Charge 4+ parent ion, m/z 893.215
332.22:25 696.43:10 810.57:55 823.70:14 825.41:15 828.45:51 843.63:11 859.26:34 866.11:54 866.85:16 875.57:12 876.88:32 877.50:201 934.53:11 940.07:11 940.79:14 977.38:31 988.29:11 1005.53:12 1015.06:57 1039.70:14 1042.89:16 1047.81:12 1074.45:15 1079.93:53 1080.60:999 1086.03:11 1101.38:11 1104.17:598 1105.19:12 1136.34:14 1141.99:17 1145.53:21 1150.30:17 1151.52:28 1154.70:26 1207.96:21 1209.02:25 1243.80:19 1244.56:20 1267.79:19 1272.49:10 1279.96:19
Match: M(ox)IAPVLEELAADYEGK(+8)ADILK(+8)LDVDENPSTAAK(+8)
Confidence: 0.99
Competing matches: nothing close
Matched intensity: 71%; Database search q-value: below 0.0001; Residues whose order the peaks leave open: M1-I2, P4-V5, L6-D12, Y13-K33
Fragment matches:
332.22 25 b3+
696.43 10 none
810.57 55 none
823.70 14 none
825.41 15 none
828.45 51 none
843.63 11 none
859.26 34 none
866.11 54 none
866.85 16 none
875.57 12 none
876.88 32 none
877.50 201 b24+++ or b16++
934.53 11 none
940.07 11 none
940.79 14 none
977.38 31 none
988.29 11 none
1005.53 12 none
1015.06 57 y28+++
1039.70 14 none
1042.89 16 none
1047.81 12 none
1074.45 15 none
1079.93 53 none
1080.60 999 y30+++
1086.03 11 none
1101.38 11 none
1104.17 598 y31+++
1105.19 12 none
1136.34 14 none
1141.99 17 none
1145.53 21 none
1150.30 17 none
1151.52 28 y21++
1154.70 26 none
1207.96 21 none
1209.02 25 none
1243.80 19 none
1244.56 20 none
1267.79 19 none
1272.49 10 none
1279.96 19 none

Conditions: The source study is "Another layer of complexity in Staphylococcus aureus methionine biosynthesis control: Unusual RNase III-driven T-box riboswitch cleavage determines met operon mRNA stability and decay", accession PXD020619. Organism of origin: Staphylococcus aureus subsp. aureus str. Newman. The peptides result from digestion with trypsin. Fragmentation technique: CID. Fragment m/z values are accurate only to about 0.5.